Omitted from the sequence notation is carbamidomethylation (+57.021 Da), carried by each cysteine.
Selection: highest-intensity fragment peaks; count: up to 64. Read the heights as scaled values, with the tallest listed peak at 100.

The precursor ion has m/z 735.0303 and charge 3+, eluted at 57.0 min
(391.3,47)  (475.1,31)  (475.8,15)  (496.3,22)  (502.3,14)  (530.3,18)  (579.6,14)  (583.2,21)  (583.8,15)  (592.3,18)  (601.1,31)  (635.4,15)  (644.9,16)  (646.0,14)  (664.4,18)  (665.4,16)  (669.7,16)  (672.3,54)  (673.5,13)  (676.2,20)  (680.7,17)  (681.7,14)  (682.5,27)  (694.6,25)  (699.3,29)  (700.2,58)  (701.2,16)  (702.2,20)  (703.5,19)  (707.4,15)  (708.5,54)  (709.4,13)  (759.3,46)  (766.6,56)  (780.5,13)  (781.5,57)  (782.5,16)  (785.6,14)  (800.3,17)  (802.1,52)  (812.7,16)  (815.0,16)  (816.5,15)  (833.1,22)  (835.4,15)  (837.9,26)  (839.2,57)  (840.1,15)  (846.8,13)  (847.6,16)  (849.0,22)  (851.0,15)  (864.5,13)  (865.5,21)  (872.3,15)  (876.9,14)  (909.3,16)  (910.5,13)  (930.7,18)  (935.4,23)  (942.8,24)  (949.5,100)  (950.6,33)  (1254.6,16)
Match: [Formyl]-GSFPLAASGPAQAAPAPPPEDAR (prob. 0.35)
Neutral mass: 2202.069 Da
Peak assignments: 391.3 -> y7^2 | 530.3 -> b5 | 592.3 -> b13^2 | 601.1 -> b6 | 672.3 -> b7 | 673.5 -> b7 M+1 | 694.6 -> y14^2 | 759.3 -> b8 | 766.6 -> y16^2 | 781.5 -> y7 | 782.5 -> y7 M+1 | 802.1 -> y17^2 | 816.5 -> b9 | 835.4 -> y8-NH3 | 942.8 -> y20^2 | 949.5 -> y9 | 950.6 -> y9 M+1 | 1254.6 -> b14

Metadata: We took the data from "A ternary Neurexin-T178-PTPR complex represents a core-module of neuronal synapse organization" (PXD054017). Organisms in this study: Mus musculus and Rattus norvegicus. Sample conditions: material: brain membrane fraction; treatment: affinity purification with anti-GBRG2; method: Orbitrap Elite, CID top10. The peptides come from proteins digested with trypsin. Ion dissociation was performed by CID. Fragment tolerance: 0.5 m/z.